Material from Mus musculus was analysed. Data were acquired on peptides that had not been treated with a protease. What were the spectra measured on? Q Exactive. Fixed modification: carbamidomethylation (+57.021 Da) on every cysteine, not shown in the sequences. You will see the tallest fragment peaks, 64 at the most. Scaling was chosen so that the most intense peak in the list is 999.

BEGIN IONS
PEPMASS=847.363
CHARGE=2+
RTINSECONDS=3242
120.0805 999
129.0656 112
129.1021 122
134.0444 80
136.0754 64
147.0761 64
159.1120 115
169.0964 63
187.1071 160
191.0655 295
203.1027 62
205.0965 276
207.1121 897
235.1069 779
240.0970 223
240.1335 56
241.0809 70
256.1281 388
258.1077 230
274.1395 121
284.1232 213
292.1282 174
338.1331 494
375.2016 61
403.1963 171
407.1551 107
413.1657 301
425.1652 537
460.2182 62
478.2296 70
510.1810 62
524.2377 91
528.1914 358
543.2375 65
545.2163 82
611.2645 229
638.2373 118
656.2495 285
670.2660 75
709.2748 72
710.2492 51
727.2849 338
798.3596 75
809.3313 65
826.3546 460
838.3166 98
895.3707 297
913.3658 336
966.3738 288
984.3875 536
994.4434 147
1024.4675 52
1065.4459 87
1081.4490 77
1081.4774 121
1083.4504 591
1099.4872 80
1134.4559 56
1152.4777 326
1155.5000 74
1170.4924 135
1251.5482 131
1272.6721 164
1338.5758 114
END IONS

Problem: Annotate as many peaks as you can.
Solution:
120.0805 → immonium F
207.1121 → internal-SF-CO
235.1069 → internal-SF
1083.4504 → b10
425.1652 → y4
984.3875 → b9
338.1331 → y3
256.1281 → internal-SVS-H2O
528.1914 → internal-PGEED
1152.4777 → b11-H2O
413.1657 → internal-PGEE
191.0655 → y2
966.3738 → b9-H2O
656.2495 → internal-PGEEDQ
205.0965 → internal-FG
258.1077 → b2
611.2645 → y6
240.0970 → b2-H2O
284.1232 → internal-PGE
292.1282 → internal-SFG
187.1071 → internal-VS
1170.4924 → b11
1251.5482 → b12-H2O
274.1395 → internal-SVS
159.1120 → internal-VS-CO
1338.5758 → b13-H2O
407.1551 → y4-H2O
524.2377 → y5
1065.4459 → b10-H2O
134.0444 → y1
670.2660 → b6
241.0809 → b2-NH3
169.0964 → internal-VS-H2O

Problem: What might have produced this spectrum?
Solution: EQPGEEDQAVSVSFGD
Certainty: 99%
Other possibilities: none in contention

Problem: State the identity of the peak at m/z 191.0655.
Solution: The ion at m/z 191.0655 is y2, corresponding to the last 2 residues (GD), charge 1+.

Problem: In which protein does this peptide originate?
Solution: Alpha-defensin 6/12 (Defa6, P50704), residues 33 to 48; number of other genes with the same peptide: 9.